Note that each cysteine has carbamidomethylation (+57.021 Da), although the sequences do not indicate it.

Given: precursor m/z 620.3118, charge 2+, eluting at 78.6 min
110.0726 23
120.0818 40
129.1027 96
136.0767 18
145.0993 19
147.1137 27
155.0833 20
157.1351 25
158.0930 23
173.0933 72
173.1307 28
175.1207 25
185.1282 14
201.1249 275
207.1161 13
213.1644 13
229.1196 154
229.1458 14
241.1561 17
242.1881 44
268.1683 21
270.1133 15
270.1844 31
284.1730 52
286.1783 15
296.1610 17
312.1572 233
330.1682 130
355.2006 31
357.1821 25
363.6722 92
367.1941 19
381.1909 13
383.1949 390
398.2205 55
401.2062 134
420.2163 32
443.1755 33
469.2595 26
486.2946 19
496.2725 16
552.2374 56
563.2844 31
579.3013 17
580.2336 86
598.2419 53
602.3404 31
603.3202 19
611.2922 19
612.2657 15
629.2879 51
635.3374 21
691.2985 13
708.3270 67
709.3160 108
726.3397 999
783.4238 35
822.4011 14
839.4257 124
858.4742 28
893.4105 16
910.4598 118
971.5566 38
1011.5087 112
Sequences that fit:
* DLTAIPCANHK | 99%
Formula: C52H86N16O17S
Calculated mass: 1238.6078 Da
Intensity explained: 81%
Bonds covered: 9 of 10
Source protein: Acetyl-CoA carboxylase 1 (ACACA, Q13085)
Taxon: Homo sapiens
Precursor neutral mass: 1238.609 Da
Residues whose order the peaks leave open: D1-L2
Ions assigned: y1 at 147.1137, y2 at 284.1730, y3 at 398.2205, y4 at 469.2595, y5 at 629.2879, y6 at 726.3397, y6 2+ at 363.6722, y7 at 839.4257, y7 2+ at 420.2163, y8 at 910.4598, y9 at 1011.5087, b2 at 229.1196, b3 at 330.1682, b4 at 401.2062, y1-H2O at 129.1027, y3-NH3 at 381.1909, y5-NH3 at 612.2657, y6-NH3 at 709.3160, y7-NH3 at 822.4011, b3-H2O at 312.1572, b4-H2O at 383.1949, a2 at 201.1249, TA-CO internal at 145.0993, TA-H2O internal at 155.0833, AI-CO internal at 157.1351, TA internal at 173.0933, AI internal at 185.1282, LTA-H2O internal at 268.1683, LTA internal at 286.1783, PCAN internal at 443.1755, PCANH internal at 580.2336, immonium H at 110.0726

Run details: Origin (species): Homo sapiens. Conditions of this sample: material: RNA pull-down eluate; treatment: bait: biotinylated antisense HILPS RNA (control). Protein digestion was performed with trypsin. Mass spectrometer Q Exactive, fragmentation HCD.